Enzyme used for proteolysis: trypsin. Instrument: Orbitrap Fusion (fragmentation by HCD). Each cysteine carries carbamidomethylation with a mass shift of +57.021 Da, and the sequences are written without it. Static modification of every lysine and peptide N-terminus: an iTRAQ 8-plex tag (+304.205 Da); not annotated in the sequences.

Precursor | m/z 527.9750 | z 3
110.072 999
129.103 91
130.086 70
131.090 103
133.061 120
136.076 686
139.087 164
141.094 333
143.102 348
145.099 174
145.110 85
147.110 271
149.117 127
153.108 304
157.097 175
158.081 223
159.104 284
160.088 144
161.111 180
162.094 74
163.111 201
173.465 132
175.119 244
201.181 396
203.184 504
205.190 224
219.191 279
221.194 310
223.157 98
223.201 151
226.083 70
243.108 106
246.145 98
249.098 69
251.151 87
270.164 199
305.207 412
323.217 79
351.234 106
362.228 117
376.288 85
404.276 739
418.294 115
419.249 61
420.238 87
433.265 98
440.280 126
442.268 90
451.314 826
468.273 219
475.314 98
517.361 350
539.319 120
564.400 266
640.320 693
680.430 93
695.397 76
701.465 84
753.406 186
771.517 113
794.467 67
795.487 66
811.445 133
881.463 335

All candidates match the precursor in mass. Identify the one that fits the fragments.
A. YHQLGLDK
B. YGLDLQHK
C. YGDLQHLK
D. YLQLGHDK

C, that is, YGDLQHLK. Matching the b and y ions to the spectrum gives 2 for A, 3 for B, 8 for C and 2 for D.

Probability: 99%
Fragment annotation:
| m/z | ion |
|---|---|
| 451.314 | y1 |
| 564.400 | y2 |
| 701.465 | y3 |
| 351.234 | y3++ |
| 468.273 | b1 |
| 640.320 | b3 |
| 753.406 | b4 |
| 881.463 | b5 |
| 440.280 | a1 |
| 110.072 | immonium H |
| 136.076 | immonium Y |